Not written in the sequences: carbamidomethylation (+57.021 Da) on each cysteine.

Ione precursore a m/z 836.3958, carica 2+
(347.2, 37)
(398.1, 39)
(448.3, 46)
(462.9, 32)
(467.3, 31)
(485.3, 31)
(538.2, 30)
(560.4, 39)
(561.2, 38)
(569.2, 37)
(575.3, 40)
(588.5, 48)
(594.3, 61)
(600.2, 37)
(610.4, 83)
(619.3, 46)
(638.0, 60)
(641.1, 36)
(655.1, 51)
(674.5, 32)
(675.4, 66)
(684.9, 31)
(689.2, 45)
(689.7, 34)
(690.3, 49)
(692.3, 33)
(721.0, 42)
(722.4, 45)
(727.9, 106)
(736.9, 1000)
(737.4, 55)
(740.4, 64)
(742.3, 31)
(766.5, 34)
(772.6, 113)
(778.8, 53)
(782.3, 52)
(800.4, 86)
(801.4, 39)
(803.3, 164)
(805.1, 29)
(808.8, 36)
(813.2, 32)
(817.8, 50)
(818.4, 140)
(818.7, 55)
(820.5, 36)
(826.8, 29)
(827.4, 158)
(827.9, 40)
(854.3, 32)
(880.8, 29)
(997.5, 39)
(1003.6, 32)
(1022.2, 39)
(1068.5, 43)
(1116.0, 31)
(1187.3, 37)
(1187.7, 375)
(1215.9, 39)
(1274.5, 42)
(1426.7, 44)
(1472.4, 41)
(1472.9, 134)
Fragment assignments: 675.4 = y7, 803.3 = y9, 1003.6 = y11, 1187.7 = y13, 638.0 = y14++, 1472.9 = y16, 736.9 = y16++, 398.1 = b4, 485.3 = b5, 740.4 = b8, 997.5 = b11, 1068.5 = b12, 1426.7 = b16, 727.9 = y16-H2O++, 467.3 = b5-H2O, 722.4 = b8-H2O, 827.4 = precursor-H2O++
Candidates, best first:
1. AQPTSPSAEGAAAESAAR [0.99]
Formula: C67H110N22O28; Error: -5.3 ppm; Bonds covered: 9 of 17; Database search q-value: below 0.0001; Precursor neutral mass: 1670.777 Da; Order not shown by the fragments: A1-Q2, P3-T4, P6-S7, G10-A11, A13-A16, A17-R18

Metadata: organism=Prymnesium parvum. Recorded for this sample: strain: 12B1; material: lyophilized cell pellet; extract: tryptic peptides (urea/SDS lysate). Cleavage enzyme: trypsin. The measurements used Orbitrap Fusion as the mass spectrometer and CID for fragmentation. Fragment m/z values are accurate only to about 0.5.